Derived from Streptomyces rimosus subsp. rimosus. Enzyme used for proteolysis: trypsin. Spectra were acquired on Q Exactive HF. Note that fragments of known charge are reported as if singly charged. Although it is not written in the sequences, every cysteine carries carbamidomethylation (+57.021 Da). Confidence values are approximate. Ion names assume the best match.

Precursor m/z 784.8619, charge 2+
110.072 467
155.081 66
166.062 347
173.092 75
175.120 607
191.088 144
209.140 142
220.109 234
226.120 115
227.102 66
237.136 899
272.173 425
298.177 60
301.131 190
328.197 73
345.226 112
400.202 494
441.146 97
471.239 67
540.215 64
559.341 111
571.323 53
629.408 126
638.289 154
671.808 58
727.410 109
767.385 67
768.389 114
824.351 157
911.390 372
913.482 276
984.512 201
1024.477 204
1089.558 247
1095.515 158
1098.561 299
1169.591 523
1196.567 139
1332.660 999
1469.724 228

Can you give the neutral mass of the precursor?
The neutral mass is 1567.709 Da, from (m/z − 1.00728) × 2.

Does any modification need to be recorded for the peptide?
No modification to report.

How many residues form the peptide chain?
16 residues.

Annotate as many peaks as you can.
155.081 (b2-H2O), 173.092 (b2), 175.120 (y1), 226.120 (b3-H2O), 638.289 (y6), 824.351 (y8), 911.390 (y9), 1024.477 (y10), 1095.515 (y11), 1196.567 (y12)

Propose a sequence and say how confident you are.
- ATAETALSGEGGAYDR (very strong)

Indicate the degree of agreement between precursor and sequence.
The deviation from the calculated m/z of 784.8630 is -1.4 ppm.